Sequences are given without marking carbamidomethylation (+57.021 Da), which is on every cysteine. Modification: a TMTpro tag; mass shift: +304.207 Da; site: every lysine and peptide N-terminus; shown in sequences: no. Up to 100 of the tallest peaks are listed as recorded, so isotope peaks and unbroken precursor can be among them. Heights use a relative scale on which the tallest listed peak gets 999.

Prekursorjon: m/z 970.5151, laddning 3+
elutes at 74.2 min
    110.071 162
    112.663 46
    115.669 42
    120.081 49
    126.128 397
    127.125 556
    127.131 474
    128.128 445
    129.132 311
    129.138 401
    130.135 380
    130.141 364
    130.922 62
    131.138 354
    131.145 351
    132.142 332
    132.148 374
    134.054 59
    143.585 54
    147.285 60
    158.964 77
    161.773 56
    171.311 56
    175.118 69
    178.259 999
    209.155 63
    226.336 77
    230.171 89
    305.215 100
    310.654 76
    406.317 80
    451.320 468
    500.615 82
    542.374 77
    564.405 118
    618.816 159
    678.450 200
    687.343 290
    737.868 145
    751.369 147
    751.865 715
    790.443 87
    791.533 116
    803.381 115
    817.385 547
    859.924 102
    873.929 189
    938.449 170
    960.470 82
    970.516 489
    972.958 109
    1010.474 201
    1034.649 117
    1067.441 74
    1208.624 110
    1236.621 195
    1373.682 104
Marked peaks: 451.320: y1, 564.405: y2, 678.450: y3, 791.533: y4, 1034.649: y7, 960.470: b6, 1236.621: b8, 618.816: b8^2, 1373.682: b9, 687.343: b9^2, 751.865: b10^2, 817.385: b11^2, 873.929: b12^2, 938.449: b13^2, 1010.474: b15^2, 972.958: b14-H2O^2, 1208.624: a8, 970.516: p^3, 110.071: immonium H, 305.215: whole tag, 126.128: reporter, 127.125: reporter, 127.131: reporter, 128.128: reporter, 129.132: reporter, 129.138: reporter, 130.135: reporter, 130.141: reporter, 131.138: reporter, 131.145: reporter, 132.142: reporter, 132.148: reporter
Best candidate: TREGN[Ammonia-loss]DLYHEMIESGVINLK
Match confidence: 65%
Measured neutral mass: 2908.523 Da

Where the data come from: In terms of species, the sample is from Mus musculus. Recorded for this sample: material: heart. Protein cleavage by trypsin. Spectra from Orbitrap Fusion Lumos, fragmentation method HCD.